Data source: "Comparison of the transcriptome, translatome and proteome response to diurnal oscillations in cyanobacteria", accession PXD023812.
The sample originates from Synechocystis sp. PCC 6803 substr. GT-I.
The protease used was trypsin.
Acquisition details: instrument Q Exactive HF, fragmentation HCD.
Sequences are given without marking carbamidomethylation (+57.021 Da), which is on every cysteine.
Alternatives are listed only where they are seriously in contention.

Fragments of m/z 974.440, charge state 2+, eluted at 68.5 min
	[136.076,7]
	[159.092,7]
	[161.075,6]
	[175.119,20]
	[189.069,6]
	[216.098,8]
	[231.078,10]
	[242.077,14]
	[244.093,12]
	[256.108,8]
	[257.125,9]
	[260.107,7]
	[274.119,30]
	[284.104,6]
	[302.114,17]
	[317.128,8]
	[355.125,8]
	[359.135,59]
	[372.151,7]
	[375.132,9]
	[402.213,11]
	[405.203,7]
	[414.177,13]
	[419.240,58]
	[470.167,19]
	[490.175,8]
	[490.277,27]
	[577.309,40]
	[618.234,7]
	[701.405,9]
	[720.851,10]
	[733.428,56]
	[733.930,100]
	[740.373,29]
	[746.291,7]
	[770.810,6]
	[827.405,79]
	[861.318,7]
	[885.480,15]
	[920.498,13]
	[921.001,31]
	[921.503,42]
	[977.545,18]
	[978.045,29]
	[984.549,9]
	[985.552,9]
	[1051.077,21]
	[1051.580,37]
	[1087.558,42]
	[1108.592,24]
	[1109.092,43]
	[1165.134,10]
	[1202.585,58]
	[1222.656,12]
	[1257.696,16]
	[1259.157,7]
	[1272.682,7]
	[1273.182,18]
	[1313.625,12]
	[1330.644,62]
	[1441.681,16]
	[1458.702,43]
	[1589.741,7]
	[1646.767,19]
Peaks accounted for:
175.119: y1+ +R
419.240: y3+ +PF
490.277: y4+ +A
577.309: y5+ +S
740.373: y6+ +Y
827.405: y7+ +S
1087.558: y9+ +LF
1202.585: y10+ +D
1330.644: y11+ +Q
1458.702: y12+ +Q
1589.741: y13+ +M
1646.767: y14+ +G
302.114: b2+ +N[Deamidated]W
359.135: b3+ +G
490.175: b4+ +M
618.234: b5+ +Q
746.291: b6+ +Q
861.318: b7+ +D
402.213: y3-NH3+
1313.625: y11-NH3+
1441.681: y12-NH3+
720.851: y12-H2O++
284.104: b2-H2O+
274.119: a2+
161.075: internal GM-CO
189.069: internal GM
216.098: internal QD-CO
244.093: internal QD
257.125: internal QQ
260.107: internal MQ
317.128: internal GMQ
372.151: internal QQD
136.076: imm Y
159.092: imm W
Candidates, best first:
1) N[Deamidated]WGMQQDLFSYSAPFR (0.98)
Elemental formula: C89H122N22O26S
Monoisotopic mass: 1946.8621 Da
Explained intensity: 55%
Backbone bonds with an ion: 12 of 15
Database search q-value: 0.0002
From protein: Phycobiliprotein ApcE (apcE, Q55544)
Position in protein: 410-425
Order not shown by the fragments: N1-W2, L8-F9, P14-F15